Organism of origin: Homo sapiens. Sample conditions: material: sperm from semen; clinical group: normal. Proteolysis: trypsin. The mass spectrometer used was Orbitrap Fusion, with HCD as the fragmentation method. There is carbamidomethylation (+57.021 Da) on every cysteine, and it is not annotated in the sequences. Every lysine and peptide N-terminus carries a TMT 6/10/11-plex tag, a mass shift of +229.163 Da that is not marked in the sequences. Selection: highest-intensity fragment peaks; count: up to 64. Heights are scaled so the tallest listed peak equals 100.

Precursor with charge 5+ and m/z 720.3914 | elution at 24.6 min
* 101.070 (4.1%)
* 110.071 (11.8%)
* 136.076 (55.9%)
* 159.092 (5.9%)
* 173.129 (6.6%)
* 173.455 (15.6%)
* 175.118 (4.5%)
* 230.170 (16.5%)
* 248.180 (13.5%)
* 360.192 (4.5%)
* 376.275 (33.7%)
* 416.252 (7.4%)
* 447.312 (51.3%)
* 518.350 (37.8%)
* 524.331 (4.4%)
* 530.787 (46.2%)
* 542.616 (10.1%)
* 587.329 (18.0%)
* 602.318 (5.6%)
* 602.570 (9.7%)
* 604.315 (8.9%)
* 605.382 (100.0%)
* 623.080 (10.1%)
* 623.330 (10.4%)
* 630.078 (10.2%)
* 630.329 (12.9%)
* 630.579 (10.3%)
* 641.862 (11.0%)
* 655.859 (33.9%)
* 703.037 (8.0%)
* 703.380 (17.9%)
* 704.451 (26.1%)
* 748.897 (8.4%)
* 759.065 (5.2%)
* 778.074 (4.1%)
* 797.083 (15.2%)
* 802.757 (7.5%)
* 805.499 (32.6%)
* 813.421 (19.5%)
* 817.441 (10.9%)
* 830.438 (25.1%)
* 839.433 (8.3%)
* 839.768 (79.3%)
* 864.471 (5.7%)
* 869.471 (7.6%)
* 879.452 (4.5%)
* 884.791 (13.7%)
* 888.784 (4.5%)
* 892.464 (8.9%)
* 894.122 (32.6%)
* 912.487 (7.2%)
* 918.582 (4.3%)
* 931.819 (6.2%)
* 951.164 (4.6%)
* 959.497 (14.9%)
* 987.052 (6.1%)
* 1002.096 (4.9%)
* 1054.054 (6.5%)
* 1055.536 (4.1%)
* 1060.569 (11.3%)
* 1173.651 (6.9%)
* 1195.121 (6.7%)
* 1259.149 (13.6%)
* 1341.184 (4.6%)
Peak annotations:
imm(Q): 101.070
imm(H): 110.071
imm(Y): 136.076
imm(W): 159.092
intact tag: 230.170
y1: 376.275
b3²⁺: 416.252
y2: 447.312
y3: 518.350
b5²⁺: 530.787
b9³⁺: 542.616
b6²⁺: 587.329
y4: 605.382
b7²⁺: 655.859
b13³⁺: 703.037
y5: 704.451
b8²⁺: 748.897
b15³⁺: 759.065
b16³⁺: 778.074
b17³⁺: 797.083
y6: 805.499
b9²⁺: 813.421
b18³⁺: 839.768
b19³⁺: 894.122
y7: 918.582
b20³⁺: 931.819
y17²⁺: 987.052
b13²⁺: 1054.054
b5: 1060.569
b6: 1173.651
b17²⁺: 1195.121
b18²⁺: 1259.149
Shortlist: {"EKDNDLHWEPIRDPAGGQYLTVSAAK": "near certain"}
PTMs: only the fixed ones; Precursor mass error: +0.3 ppm; Matched intensity: 71%; Backbone bonds with an ion: 18 of 25; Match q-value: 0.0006; Organism: Homo sapiens; Precursor neutral mass: 3596.921 Da; Stretches of unproven order: E1-D3, N4-D5, P10-D13, P14-A15